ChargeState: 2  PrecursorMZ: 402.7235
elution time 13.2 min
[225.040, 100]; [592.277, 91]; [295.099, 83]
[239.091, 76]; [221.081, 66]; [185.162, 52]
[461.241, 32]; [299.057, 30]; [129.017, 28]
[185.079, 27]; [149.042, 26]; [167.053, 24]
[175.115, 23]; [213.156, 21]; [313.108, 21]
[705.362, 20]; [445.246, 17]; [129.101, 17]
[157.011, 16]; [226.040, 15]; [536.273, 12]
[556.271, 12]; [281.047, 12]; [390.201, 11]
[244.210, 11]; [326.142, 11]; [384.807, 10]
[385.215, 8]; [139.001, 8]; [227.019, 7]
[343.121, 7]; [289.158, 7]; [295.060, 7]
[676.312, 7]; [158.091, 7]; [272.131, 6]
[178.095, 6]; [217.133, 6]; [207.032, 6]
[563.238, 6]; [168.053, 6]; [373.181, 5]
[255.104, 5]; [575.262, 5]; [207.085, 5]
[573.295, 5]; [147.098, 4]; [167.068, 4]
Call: VLMATNR
Match confidence: low
Other contenders: VIMATNR (low)
Mass alone cannot separate the I and L versions.
Marked peaks (first sequence):
y1-NH3: 158.091
y1: 175.115
a2: 185.162
b2: 213.156
y2-NH3: 272.131
y2: 289.158
y3-NH3: 373.181
y3: 390.201
y4: 461.241
y5: 592.277
y6: 705.362

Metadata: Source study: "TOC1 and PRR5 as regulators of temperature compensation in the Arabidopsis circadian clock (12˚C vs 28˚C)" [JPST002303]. Sample organism: Arabidopsis thaliana. Digestion of the proteins employed trypsin. Mass spectrometer: Orbitrap Exploris 480. Fragmentation method: HCD.